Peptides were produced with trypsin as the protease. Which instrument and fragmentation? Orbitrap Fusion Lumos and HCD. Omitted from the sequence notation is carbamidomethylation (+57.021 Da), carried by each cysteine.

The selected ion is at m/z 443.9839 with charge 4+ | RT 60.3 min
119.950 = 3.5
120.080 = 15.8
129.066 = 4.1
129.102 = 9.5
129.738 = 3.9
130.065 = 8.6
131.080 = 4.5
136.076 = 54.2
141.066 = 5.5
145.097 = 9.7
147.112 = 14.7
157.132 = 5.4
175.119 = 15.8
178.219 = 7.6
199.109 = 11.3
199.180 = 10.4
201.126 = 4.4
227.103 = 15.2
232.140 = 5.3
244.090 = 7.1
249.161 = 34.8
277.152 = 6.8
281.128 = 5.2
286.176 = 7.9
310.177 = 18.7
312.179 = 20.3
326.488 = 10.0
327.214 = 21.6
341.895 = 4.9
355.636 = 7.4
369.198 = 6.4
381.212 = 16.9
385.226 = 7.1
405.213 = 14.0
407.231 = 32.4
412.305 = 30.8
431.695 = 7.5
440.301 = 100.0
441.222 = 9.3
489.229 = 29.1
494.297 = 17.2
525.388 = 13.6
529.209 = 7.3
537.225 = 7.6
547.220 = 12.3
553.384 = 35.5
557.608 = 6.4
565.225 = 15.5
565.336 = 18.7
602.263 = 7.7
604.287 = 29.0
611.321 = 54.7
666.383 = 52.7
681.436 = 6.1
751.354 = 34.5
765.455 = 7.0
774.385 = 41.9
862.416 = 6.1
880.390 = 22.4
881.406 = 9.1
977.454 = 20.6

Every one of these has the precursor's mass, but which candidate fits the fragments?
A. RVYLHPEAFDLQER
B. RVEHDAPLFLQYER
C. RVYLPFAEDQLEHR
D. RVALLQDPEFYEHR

D, namely RVALLQDPEFYEHR. Count of matched b and y ions: 1 for A, 2 for B, 3 for C and 13 for D.

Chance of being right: 99%
Assigned peaks:
440.301  b4
136.076  Y immonium
553.384  b5
751.354  y5
412.305  a4
489.229  y7^2
604.287  y4
880.390  y6
327.214  b3
977.454  y7
312.179  y2
175.119  y1
120.080  b2-NH3^2
227.103  int PE
525.388  a5
199.109  int PE-CO
326.488  y7^3
441.222  y3
602.263  y9-NH3^2
431.695  y6-H2O^2
681.436  b6
Probable co-eluting peptide: GGASEYVTALAYK [z=3] - y1 147.112, y2 310.177, y3 381.212, y4 494.297, b6 565.225, y5 565.336, y6 666.383, y7 765.455